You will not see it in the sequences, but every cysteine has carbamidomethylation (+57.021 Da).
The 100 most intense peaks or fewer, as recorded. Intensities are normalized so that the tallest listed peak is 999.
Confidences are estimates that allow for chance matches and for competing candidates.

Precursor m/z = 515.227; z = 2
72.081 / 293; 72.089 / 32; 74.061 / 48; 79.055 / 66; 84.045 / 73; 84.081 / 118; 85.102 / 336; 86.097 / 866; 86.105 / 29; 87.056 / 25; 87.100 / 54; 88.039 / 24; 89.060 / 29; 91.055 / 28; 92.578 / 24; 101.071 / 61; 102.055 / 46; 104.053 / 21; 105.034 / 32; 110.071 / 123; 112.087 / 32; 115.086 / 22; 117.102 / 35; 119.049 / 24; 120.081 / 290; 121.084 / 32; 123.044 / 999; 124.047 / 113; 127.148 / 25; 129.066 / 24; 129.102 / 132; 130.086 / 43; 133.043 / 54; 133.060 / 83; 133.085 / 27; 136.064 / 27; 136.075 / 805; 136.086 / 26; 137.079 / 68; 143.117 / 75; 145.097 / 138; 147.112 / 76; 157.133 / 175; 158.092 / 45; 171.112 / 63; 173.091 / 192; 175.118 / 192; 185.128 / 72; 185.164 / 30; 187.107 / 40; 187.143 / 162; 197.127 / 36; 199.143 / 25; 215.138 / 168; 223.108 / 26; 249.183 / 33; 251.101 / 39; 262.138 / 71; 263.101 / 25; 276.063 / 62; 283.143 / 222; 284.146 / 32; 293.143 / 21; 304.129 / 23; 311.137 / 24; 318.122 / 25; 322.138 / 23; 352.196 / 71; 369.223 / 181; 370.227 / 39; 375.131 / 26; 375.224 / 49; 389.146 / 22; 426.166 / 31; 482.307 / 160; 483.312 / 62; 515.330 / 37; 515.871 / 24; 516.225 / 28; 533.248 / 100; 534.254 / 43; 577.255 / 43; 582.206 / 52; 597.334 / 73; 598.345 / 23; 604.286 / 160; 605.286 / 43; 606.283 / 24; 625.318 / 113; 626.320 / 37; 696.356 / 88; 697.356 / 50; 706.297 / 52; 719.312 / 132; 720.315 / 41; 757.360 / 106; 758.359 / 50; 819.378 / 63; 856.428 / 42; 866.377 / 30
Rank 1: YFDAPTCR
Reliability: highly likely
Source protein: Synaptophysin (SYP, P08247)
Position in protein: 81-88
Measured neutral mass: 1028.439 Da
Specificity: one end was not made by the enzyme
Order not fixed by the main ion series: P5-C7
Peak labels:
136.075 imm(Y)
120.081 imm(F)
283.143 a2
175.118 y1
604.286 y5
719.312 y6
533.248 y4
137.079 imm(Y) iso1
133.043 imm(C(cam))
74.061 imm(T)
158.092 y1-NH3
605.286 y5 iso1
534.254 y4 iso1
720.315 y6 iso1
121.084 imm(F) iso1
284.146 a2 iso1
112.087 imm(R-NH3)
426.166 b3
866.377 y7
318.122 y2-NH3
311.137 b2
88.039 imm(D)

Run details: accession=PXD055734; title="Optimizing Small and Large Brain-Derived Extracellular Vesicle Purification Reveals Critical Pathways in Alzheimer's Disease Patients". Organism: Homo sapiens. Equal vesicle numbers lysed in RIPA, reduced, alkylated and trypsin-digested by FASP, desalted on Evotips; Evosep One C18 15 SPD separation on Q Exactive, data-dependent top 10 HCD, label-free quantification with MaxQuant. Recorded for this sample: material: brain-derived extracellular vesicles (prefrontal cortex, post-mortem); clinical group: non-demented control; extract: enriched-small extracellular vesicles; brain dissociation enzyme: collagenase. Enzyme used for proteolysis: trypsin. Instrument = Q Exactive; fragmentation = HCD.